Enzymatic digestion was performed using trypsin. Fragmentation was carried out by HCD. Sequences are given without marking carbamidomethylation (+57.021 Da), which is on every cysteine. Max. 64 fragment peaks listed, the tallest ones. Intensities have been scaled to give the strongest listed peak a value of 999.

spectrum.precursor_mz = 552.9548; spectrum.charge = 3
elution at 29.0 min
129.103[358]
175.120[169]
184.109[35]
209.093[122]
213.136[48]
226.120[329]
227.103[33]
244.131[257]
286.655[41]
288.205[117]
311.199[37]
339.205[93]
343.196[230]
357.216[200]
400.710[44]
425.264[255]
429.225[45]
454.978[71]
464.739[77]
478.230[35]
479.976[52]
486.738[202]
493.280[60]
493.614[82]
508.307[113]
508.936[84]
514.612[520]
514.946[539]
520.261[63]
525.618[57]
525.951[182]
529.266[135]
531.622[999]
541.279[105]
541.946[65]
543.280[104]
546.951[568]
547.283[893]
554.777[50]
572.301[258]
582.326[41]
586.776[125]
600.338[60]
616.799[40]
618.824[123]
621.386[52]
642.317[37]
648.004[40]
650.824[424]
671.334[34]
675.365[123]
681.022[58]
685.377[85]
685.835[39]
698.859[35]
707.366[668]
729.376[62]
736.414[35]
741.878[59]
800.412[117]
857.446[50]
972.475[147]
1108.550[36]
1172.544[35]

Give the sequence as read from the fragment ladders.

Precursor m/z 552.9548 at 3+ works out to 1655.843 Da neutral mass.

y ladder as read from the C-terminus, with water plus a proton (19.018) as the base:
y1 175.120: +156.102 = R
y2 288.205: +113.085 = L/I
y3 425.264: +137.059 = H
y4 572.301: +147.037 = M(+15.99)
y6 800.412: +228.111 = tentatively D + L/I, or E + V, or M + P, order unknown
y? 1172.544: +372.132 = a stretch that the mass alone does not identify
What remains between the final y ion and the whole peptide (MH+)? 484.31 = a stretch that the mass alone does not identify

The b-ion series, read from the N-terminus, with a start of 1.007 (one proton):
b2 244.131: +243.124 = tentatively D + K, or R + S, order unknown
b3 357.216: +113.085 = L/I
b5 600.338: +243.122 = tentatively D + K, or R + S, order unknown
b6 729.376: +129.038 = E
b7 857.446: +128.070 = Q
b8 972.475: +115.029 = D

b 357.216 plus y 1172.544 differs from the neutral mass plus two protons by 128.10 = K
b 600.338 plus y 1172.544 differs from the neutral mass plus two protons by 115.02 = D
b 972.475 plus y 572.301 differs from the neutral mass plus two protons by 113.08 = L/I

From these steps alone: [243.124 Da]LKDEQDLM[+15.9949]HLR. Read L as L or I.

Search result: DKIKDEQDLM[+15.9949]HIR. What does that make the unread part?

243.124 = DK (calculated 243.122)
Total: 1655.830 Da calculated, 1655.843 Da from the precursor.

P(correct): 0.99
Fragment assignments:
531.62 → precursor-CH4SO^3+
547.28 → precursor-NH3^3+
707.37 → y11^2+
546.95 → precursor-H2O^3+
514.95 → y12^3+ iso1
514.61 → y12^3+
650.82 → y10^2+
226.12 → b2-H2O
572.30 → y4
244.13 → b2
425.26 → y3
343.20 → y5^2+
486.74 → b8^2+
357.22 → b3
175.12 → y1
972.48 → b8
529.27 → y8^2+
586.78 → y9^2+
618.82 → y10-CH4SO^2+
675.37 → y11-CH4SO^2+
800.41 → y6
288.21 → y2
543.28 → b9^2+
339.21 → b3-H2O
464.74 → y7^2+
520.26 → y8-H2O^2+
729.38 → b6
600.34 → b5
741.88 → b12^2+
621.39 → y5-CH4SO
857.45 → b7
554.78 → y9-CH4SO^2+
213.14 → y3^2+
429.23 → b7^2+
400.71 → y6^2+
582.33 → b5-H2O
286.66 → y4^2+
616.80 → b10^2+
642.32 → y10-NH3^2+
311.20 → y5-CH4SO^2+
1108.55 → y9-CH4SO
736.41 → y6-CH4SO
478.23 → b8-NH3^2+
698.86 → y11-NH3^2+
1172.54 → y9
227.10 → b2-NH3